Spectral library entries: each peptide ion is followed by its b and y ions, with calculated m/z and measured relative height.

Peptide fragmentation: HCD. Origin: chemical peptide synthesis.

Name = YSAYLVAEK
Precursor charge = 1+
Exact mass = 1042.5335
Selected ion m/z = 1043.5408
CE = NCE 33
#Peak m/z	I(rel)	label
147.11	216	y1
251.10	121	b2
276.16	209	y2
322.14	999	b3
347.19	826	y3
446.26	918	y4
485.20	609	b4
559.34	454	y5
598.29	474	b5
697.36	199	b6
722.41	214	y6
768.39	92	b7
793.45	133	y7
880.48	57	y8
897.44	43	b8
$$$$

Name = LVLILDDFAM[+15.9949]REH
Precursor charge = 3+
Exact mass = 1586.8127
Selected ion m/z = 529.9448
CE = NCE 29
#Peak m/z	I(rel)	label
156.08	206	y1
213.16	621	b2
285.12	15	y2
326.24	191	b3
330.15	9	y5(2+)
403.68	79	y6(2+)
439.33	34	b4
441.22	41	y3
461.20	158	y7(2+)
518.71	496	y8(2+)
575.25	999	y9(2+)
588.26	49	y4
631.80	322	y10(2+)
659.29	81	y5
688.34	677	y11(2+)
737.87	55	y12(2+)
806.36	105	y6
921.39	71	y7
1036.42	297	y8
1149.50	190	y9
$$$$

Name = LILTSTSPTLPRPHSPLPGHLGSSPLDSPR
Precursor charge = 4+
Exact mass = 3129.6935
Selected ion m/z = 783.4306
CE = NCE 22
#Peak m/z	I(rel)	label
175.12	11	y1
227.18	999	b2
272.17	6	y2
340.26	325	b3
342.69	15	y6(2+)
359.20	89	y3
441.31	198	b4
514.77	28	y10(2+)
528.34	58	b5
583.30	13	y11(2+)
617.66	36	y18(3+)
629.39	40	b6
660.34	81	y13(2+)
684.37	48	y6
701.73	40	b20(3+)
702.04	117	y20(3+)
716.42	49	b7
739.42	44	b21(3+)
758.43	29	b22(3+)
765.41	39	y15(2+)
771.40	32	y7
773.42	29	y22(3+)
801.45	11	b15(2+)
805.77	476	y23(3+)
808.92	11	y16(2+)
816.45	20	b24(3+)
834.78	297	y24(3+)
858.43	24	y8
868.46	319	y25(3+)
897.47	412	y26(3+)
915.45	84	y9
925.98	51	y18(2+)
931.15	601	y27(3+)
968.85	570	y28(3+)
1028.54	27	y10
1052.56	29	y20(2+)
1208.15	21	y23(2+)
$$$$

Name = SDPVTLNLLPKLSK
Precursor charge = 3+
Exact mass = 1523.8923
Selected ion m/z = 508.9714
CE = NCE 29
#Peak m/z	I(rel)	label
147.11	103	y1
203.07	316	b2
234.14	83	y2
286.69	113	y5(2+)
300.12	32	b3
343.23	28	y6(2+)
347.23	69	y3
456.80	76	y8(2+)
475.32	30	y4
513.34	57	y9(2+)
563.86	441	y10(2+)
572.38	999	y5
613.40	186	y11(2+)
661.92	502	y12(2+)
685.46	212	y6
798.54	102	y7
912.59	233	y8
1025.67	72	y9
1126.72	171	y10
1225.79	10	y11
$$$$

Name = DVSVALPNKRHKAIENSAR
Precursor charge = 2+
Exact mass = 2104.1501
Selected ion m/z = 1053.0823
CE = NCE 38
#Peak m/z	I(rel)	label
175.12	709	y1
215.10	399	b2
246.16	98	y2
302.13	620	b3
333.19	132	y3
401.20	292	b4
447.23	486	y4
472.24	362	b5
576.27	126	y5
591.33	41	y10(2+)
655.38	122	y11(2+)
689.36	99	y6
712.40	32	y12(2+)
760.39	251	y7
760.92	294	y13(2+)
817.47	126	y14(2+)
852.98	94	y15(2+)
886.99	40	b16(2+)
888.49	237	y8
902.52	64	y16(2+)
946.03	77	y17(2+)
966.03	51	b18(2+)
995.57	999	y18(2+)
1025.55	479	y9
1080.62	63	b10
$$$$

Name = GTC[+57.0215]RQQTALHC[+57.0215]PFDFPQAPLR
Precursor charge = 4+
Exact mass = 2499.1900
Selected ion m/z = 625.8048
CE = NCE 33
#Peak m/z	I(rel)	label
159.08	49	b2
175.12	171	y1
193.13	68	y3(2+)
228.65	14	y4(2+)
288.20	35	y2
341.21	748	y6(2+)
366.17	18	b6(2+)
385.26	439	y3
414.74	44	y7(2+)
438.53	14	b11(3+)
456.29	631	y4
475.21	17	b4
558.25	14	b14(3+)
577.28	155	b10(2+)
584.35	547	y5
657.30	351	b11(2+)
681.40	794	y6
705.82	27	b12(2+)
731.33	25	b6
779.36	77	b13(2+)
799.40	55	y13(2+)
836.87	999	b14(2+)
903.41	60	b8
910.40	292	b15(2+)
943.50	28	y8
1016.49	142	b9
1153.55	136	b10
1187.62	22	y10
1313.58	30	b11
$$$$

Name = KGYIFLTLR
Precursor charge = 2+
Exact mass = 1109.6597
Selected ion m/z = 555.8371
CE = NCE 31
#Peak m/z	I(rel)	label
175.12	103	y1
186.12	72	b2
288.20	20	y2
349.19	89	b3
389.25	82	y3
462.27	102	b4
463.28	24	y7(2+)
502.33	163	y4
609.34	44	b5
649.40	651	y5
722.42	27	b6
762.49	364	y6
823.47	19	b7
925.55	318	y7
936.56	13	b8
982.57	999	y8
$$$$

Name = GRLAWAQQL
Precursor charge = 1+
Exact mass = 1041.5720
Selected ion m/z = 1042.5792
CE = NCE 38
#Peak m/z	I(rel)	label
214.13	999	b2
260.16	399	y2
327.21	386	b3
398.25	347	b4
584.33	447	b5
783.43	395	b7
$$$$